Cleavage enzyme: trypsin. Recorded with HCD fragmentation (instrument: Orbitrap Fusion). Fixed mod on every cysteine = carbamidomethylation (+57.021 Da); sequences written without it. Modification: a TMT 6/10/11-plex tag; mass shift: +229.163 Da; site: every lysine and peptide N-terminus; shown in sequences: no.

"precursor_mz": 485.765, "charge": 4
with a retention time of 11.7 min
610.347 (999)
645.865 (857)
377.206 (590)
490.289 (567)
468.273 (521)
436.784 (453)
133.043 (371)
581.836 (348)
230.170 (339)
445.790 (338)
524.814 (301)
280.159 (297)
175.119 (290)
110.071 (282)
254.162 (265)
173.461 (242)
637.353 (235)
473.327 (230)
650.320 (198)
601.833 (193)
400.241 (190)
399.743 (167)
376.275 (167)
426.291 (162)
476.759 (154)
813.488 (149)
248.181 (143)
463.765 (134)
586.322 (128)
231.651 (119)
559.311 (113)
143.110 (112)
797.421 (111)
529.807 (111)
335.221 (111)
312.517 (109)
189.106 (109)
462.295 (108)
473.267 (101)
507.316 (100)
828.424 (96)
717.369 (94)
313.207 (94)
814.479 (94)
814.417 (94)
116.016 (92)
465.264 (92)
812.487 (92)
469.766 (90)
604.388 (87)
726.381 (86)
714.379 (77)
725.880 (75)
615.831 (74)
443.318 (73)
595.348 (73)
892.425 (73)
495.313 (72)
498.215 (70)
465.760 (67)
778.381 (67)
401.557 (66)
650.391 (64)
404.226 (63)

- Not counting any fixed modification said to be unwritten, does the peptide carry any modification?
  Yes, this peptide has oxidation on M1.

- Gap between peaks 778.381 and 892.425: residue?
  For a gap of 114.044, the match is asparagine (N), with residue mass 114.043.

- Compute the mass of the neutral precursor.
  1939.031 Da; that is (m/z − 1.00728) times 4.

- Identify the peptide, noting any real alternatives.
  M(ox)LCAGNLHEHKR
ID confidence: 99%

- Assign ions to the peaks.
  175.119: y1, 335.221: y3²⁺, 399.743: y4²⁺, 468.273: y5²⁺, 312.517: y5³⁺, 524.814: y6²⁺, 581.836: y7²⁺, 610.347: y8²⁺, 645.865: y9²⁺, 725.880: y10²⁺, 377.206: b1, 490.289: b2, 650.320: b3, 778.381: b5, 892.425: b6, 601.833: y8-NH3²⁺, 637.353: y9-NH3²⁺, 717.369: y10-NH3²⁺, 426.291: b2-CH4SO, 586.322: b3-CH4SO, 714.379: b5-CH4SO, 828.424: b6-CH4SO, 462.295: a2, 469.766: p-CH4SO⁴⁺, 110.071: H immonium, 133.043: C(cam) immonium, 230.170: cleaved tag, 726.381: y10²⁺+i

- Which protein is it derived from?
  Neurotrypsin (PRSS12, P56730), residues 806 to 817.

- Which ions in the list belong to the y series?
  y1, y3, y4, y5, y6, y7, y8, y9 and y10.

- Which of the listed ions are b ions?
  b1, b2, b3, b5 and b6.